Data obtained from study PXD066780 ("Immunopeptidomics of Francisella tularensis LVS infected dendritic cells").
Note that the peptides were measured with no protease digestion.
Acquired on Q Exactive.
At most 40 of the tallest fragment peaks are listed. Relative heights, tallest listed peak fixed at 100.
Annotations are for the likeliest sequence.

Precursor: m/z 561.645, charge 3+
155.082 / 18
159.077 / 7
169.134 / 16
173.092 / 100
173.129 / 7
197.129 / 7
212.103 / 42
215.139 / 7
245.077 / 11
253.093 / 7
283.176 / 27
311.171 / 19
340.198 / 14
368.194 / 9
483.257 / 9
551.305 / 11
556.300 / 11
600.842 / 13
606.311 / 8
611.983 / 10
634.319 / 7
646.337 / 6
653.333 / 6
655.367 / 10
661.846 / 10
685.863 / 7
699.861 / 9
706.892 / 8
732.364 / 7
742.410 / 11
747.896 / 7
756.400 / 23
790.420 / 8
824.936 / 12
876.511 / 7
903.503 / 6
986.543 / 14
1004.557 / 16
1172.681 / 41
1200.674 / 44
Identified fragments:
* 155.082 = y2-H2O
* 159.077 = internal AS
* 169.134 = internal PV-CO
* 173.092 = y2
* 197.129 = internal PV
* 212.103 = internal PGG
* 215.139 = internal IT
* 311.171 = b3-H2O
* 368.194 = internal PGGVG
* 483.257 = y6
* 551.305 = b10²⁺
* 600.842 = b11²⁺
* 790.420 = b7
* 903.503 = b8
* 986.543 = b9-H2O
* 1004.557 = b9
* 1172.681 = a11
* 1200.674 = b11
Potential peptides:
1. AKERASFITPVPGGVGP [0.90]
Modifications: none
Elemental formula: C76H123N21O22
Calculated monoisotopic mass: 1681.9152 Da
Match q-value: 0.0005
Protein: C-1-tetrahydrofolate synthase, cytoplasmic (Mthfd1, Q922D8)
Residues: 261-277
Protein's organism: Mus musculus
Measured neutral mass: 1681.913 Da